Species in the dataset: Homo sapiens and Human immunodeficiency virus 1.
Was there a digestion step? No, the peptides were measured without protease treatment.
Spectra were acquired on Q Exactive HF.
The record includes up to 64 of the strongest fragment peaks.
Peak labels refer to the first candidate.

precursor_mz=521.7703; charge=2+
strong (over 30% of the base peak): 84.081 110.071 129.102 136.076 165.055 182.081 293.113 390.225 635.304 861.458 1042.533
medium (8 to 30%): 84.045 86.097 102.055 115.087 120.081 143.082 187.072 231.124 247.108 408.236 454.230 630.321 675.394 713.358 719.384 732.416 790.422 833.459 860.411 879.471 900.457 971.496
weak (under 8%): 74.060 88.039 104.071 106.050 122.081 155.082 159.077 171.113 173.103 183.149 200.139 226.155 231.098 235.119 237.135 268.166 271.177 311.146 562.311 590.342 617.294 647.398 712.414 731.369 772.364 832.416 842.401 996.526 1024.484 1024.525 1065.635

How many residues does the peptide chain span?
A total of 10 residues.

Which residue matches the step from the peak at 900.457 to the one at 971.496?
For a gap of 71.039, the match is alanine (A), with residue mass 71.037.

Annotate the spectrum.
ion	m/z
Imm-E-H2O	84.045
Imm-K-NH3	84.081
Imm-L/I	86.097
Imm-E	102.055
Imm-H	110.071
a2	115.087
Imm-Y	136.076
b2	143.082
PG internal	155.082
GE-CO internal	159.077
GL internal	171.113
y1	182.081
GE internal	187.072
AK internal	200.139
HP internal	235.119
PGL internal	268.166
b3	271.177
y2-H2O	293.113
b4-H2O	390.225
b4	408.236
PGLGE internal	454.230
b6	562.311
y6-H2O	617.294
y6	635.304
a7	647.398
b7	675.394
b8	732.416
y7	772.364
a9	833.459
b9	861.458
y8	900.457
y9	971.496
precursor	1042.533

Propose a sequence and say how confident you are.
- AAKHPGLGEY | confident

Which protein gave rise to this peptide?
Transmembrane protein 141 (TMEM141, Q96I45, Homo sapiens), residues 14 to 23.

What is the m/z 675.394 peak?
The signal at m/z 675.394 is annotated b7: the first 7 residues (AAKHPGL), charge 1+.

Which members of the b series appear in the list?
b2, b3, b4, b6, b7, b8 and b9.